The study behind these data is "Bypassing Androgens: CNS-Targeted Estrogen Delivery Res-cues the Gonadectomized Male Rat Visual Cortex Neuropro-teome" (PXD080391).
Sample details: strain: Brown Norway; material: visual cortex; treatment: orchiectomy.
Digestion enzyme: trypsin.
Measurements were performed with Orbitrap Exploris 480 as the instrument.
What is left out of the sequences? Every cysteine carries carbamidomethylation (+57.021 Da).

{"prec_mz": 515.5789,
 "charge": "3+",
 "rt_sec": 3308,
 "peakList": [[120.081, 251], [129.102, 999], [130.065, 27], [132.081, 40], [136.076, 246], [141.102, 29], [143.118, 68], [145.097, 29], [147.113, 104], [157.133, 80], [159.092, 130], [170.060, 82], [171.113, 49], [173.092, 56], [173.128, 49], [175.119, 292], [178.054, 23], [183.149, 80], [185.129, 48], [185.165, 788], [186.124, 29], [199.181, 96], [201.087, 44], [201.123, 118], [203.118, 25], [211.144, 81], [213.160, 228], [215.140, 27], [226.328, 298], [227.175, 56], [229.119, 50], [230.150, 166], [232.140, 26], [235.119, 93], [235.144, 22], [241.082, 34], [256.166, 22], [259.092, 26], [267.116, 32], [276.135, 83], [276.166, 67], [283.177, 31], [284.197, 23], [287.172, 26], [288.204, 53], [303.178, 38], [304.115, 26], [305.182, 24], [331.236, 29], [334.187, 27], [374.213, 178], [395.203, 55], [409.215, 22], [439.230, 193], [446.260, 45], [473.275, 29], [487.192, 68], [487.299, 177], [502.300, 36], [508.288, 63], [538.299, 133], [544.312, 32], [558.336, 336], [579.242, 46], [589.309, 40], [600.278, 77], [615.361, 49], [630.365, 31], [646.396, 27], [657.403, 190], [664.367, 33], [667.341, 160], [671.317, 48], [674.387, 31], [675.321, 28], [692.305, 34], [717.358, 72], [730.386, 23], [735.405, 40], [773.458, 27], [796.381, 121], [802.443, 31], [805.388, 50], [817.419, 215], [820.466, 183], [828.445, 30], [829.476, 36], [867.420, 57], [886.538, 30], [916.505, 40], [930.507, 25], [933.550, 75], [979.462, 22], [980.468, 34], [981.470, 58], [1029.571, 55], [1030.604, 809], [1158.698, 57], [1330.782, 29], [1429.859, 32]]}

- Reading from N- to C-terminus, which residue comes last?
  R (arginine).

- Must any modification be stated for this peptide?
  No modification to report.

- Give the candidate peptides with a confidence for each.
  FQSTDVAEEVYTR
Probability: 99%

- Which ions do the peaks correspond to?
  175.119 [y1], 276.166 [y2], 439.230 [y3], 538.299 [y4], 667.341 [y5], 796.381 [y6], 867.420 [y7], 276.135 [b2], 579.242 [b5], 120.081 [F immonium], 136.076 [Y immonium]

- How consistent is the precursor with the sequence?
  From the calculated m/z, 515.5791, an error of -0.4 ppm follows.

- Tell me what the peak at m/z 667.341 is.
  m/z 667.341 is assigned as y5, that is, the last 5 residues (EVYTR), charge 1+.

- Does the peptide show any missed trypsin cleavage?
  The peptide contains none.